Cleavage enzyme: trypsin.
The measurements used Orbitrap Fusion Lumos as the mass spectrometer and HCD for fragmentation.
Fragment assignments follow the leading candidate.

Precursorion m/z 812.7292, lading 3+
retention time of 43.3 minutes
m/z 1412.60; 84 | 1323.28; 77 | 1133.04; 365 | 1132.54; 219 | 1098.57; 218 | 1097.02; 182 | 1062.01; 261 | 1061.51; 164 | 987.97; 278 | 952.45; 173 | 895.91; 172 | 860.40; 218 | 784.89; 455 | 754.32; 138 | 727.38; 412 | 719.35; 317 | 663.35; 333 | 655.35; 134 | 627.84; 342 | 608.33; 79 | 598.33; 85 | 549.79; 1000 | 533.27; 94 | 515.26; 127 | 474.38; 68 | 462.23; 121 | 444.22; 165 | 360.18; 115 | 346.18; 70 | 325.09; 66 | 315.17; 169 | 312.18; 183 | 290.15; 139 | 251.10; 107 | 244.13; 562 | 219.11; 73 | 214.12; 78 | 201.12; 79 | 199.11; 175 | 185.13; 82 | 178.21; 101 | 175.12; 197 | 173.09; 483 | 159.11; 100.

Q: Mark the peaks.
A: y1 +R 175.12, y2 +H 312.18, y8 1098.57, y8(2+) 549.79, y10(2+) +GV 627.84, y11(2+) +A 663.35, y12(2+) +Q 727.38, y13(2+) +D 784.89, y14(2+) +C[Trioxidation] 860.40, y15(2+) +A 895.91, y16(2+) +L 952.45, y17(2+) +A 987.97, y18(2+) +F 1061.51, y19(2+) +A 1097.02, y20(2+) +A 1132.54, b2 +TA 173.09, b3 +A 244.13, b4 +A 315.17, b5 +F 462.23, b6 +A 533.27, b5-H2O 444.22, b6-H2O 515.26, int. AL 185.13, int. AAA 214.12, int. AF 219.11, int. AAF 290.15, y18(2+)+i 1062.01, y20(2+)+i 1133.04

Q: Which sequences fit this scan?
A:
1. TAAAFALAC[Trioxidation]DQAGVPLQRYEHR: 0.90

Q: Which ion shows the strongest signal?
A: It is y8(2+) at m/z 549.79: the last 8 residues (PLQRYEHR), charge 2+.

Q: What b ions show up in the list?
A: b2, b3, b4, b5 and b6.

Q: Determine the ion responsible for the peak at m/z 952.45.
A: m/z 952.45 is y16(2+): the last 16 residues (LACDQAGVPLQRYEHR), charge 2+.

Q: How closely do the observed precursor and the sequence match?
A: theoretical_mz=812.7290; error=+0.2 ppm.